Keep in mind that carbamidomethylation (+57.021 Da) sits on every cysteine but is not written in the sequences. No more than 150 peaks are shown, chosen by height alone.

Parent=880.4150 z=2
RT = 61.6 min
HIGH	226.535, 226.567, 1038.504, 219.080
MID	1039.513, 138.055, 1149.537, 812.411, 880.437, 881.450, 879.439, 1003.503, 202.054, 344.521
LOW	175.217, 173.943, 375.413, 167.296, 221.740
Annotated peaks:
y8: 812.411
y10: 1038.504
b2: 219.080
y11-NH3: 1149.537
y10 M+1: 1039.513
Top hit: AM(ox)IDFQPESTGLGSYK, about even
Observed mass: 1758.815 Da

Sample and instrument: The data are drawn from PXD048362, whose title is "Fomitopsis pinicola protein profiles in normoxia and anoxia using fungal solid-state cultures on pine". The sample originates from Fomitopsis pinicola. The digest was prepared with trypsin. Data acquired on Orbitrap Exploris 480.